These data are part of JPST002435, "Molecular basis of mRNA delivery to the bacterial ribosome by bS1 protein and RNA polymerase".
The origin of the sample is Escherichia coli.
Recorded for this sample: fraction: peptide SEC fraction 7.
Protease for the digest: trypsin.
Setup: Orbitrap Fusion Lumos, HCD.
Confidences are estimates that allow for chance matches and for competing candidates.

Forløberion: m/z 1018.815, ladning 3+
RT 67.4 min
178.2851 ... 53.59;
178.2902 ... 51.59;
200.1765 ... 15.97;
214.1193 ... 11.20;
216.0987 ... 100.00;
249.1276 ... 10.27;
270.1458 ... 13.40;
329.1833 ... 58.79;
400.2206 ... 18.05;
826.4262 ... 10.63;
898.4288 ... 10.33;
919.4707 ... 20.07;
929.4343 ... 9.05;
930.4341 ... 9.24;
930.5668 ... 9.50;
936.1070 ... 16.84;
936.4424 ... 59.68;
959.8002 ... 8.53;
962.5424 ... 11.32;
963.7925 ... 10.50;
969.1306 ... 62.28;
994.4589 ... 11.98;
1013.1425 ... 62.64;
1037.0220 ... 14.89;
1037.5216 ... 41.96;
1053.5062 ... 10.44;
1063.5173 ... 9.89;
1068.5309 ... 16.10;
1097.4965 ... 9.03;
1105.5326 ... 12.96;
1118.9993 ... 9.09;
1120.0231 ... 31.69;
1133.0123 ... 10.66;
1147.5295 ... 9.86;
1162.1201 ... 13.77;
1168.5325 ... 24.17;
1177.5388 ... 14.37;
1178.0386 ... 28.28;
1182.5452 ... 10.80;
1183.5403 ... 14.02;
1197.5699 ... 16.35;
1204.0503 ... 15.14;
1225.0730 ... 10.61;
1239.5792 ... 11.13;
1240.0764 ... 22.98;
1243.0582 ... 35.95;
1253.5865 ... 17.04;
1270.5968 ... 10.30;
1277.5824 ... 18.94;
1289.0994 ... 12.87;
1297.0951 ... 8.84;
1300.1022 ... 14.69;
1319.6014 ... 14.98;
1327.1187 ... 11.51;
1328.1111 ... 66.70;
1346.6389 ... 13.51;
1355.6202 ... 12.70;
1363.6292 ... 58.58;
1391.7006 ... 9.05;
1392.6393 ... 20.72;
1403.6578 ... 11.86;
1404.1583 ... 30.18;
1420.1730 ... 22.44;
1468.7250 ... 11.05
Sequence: TNLAGLMDGYFHHEASIEGGQHLNVNVM (prob. 0.99)
Modified residues: none | Calculated mass: 3053.4124 Da | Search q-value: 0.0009 | Protein match: Formate acetyltransferase 1 (pflB, P09373) | Organism: Escherichia coli | Peptide ends: one end was not made by the enzyme | Residues the ladder does not order: T1-N2, G5-L6, G9-F11, H12-E14, A15-I17, G19-Q21, H22-L23, V27-M28
Interpreted peaks: int(NV) 214.1193, b2 216.0987, y2 249.1276, b3 329.1833, b4 400.2206, y7 826.4262, b17^2 929.4343, y17^2 936.4424, precursor-NH3^3 1013.1425, y10 1068.5309, y20^2 1120.0231, y21-H2O^2 1168.5325, y21^2 1177.5388, y21^2 isotope 1178.0386, b11 1183.5403, y11 1197.5699, b23^2 1240.0764, y22^2 1243.0582, b24^2 1297.0951, y24-NH3^2 1319.6014, y24^2 1328.1111, b25^2 1346.6389, y25^2 1363.6292, b26^2 1403.6578, b26^2 isotope 1404.1583, y26^2 1420.1730, y14 1468.7250